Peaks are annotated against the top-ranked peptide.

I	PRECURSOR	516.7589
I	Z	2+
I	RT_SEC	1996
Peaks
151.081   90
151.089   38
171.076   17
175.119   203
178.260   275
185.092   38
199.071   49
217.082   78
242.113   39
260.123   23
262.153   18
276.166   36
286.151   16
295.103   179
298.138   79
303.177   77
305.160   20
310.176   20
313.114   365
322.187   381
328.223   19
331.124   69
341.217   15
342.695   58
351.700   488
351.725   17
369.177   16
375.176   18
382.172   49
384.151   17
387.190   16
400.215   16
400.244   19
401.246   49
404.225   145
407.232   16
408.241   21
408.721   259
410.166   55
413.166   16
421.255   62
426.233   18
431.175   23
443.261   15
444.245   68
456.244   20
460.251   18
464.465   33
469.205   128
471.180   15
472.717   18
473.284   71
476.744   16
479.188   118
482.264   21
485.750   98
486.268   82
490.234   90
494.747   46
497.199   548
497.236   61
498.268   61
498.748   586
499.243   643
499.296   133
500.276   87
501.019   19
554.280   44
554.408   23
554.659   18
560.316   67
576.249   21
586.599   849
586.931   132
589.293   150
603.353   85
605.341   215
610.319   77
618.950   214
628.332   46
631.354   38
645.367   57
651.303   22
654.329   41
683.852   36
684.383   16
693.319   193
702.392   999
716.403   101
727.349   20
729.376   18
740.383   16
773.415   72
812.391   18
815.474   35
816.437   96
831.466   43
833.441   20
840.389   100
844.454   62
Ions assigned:
175.119	y1
185.092	int. PS
199.071	b2-H2O
217.082	b2
303.177	y5++
305.160	y2-NH3
313.114	b3-H2O
322.187	y2
331.124	b3
342.695	y6-H2O++
351.700	y6++
404.225	y3-NH3
408.721	y7++
410.166	b4-H2O
421.255	y3
497.199	b5-H2O
605.341	y5
684.383	y6-H2O
693.319	b7-H2O
702.392	y6
816.437	y7
840.389	b8-H2O
First choice: ESNPSPVFR
Confidence in the match: 99%
Modified residues: none
Error: -0.3 ppm
Backbone bonds with an ion: 6 of 8
Protein: G-protein coupled receptor-associated sorting protein 1 (GPRASP1, Q5JY77)
Position in protein: 1015-1023
Measured neutral mass: 1031.503 Da
Likely interfering peptide: DTVAQITQR [z=2] - b4 387.190, b6 628.332, y5 645.367, y6 716.403, b7 729.376, y7 815.474

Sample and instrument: The biological material was derived from Homo sapiens. Conditions of this sample: material: brain tumor tissue; clinical group: medulloblastoma; extract: HLA class I immunoprecipitation (W6/32). Digestion: none; peptides measured without protease treatment. Spectra were recorded on Orbitrap Fusion Lumos using CID fragmentation.